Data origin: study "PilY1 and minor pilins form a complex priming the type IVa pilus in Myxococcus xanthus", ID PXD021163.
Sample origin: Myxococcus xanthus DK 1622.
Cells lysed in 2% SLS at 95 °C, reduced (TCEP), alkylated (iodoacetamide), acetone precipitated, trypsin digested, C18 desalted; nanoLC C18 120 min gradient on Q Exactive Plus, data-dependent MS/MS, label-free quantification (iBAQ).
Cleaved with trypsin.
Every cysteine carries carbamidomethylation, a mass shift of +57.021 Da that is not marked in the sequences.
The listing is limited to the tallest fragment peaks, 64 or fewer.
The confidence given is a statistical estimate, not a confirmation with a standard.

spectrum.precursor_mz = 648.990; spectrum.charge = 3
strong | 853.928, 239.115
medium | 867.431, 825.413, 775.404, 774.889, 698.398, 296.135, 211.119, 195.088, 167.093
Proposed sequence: THGTHEYQRHPGAIGQR
Probability correct: 90%
Also possible: none in contention
PTMs: none
Theoretical neutral mass: 1943.9463 Da
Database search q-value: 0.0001
From protein: Large ribosomal subunit protein uL3 (rplC, Q1D706)
Taxon: Myxococcus xanthus
Measured neutral mass: 1943.948 Da
Residues whose order the peaks leave open: T1-H2, H5-H10, P11-R17
Annotation:
y7 698.398
y13^2 774.889
y14^2 825.413
y15^2 853.928
b2 239.115
b3 296.135
a2 211.119
int HG-CO 167.093
int HG 195.088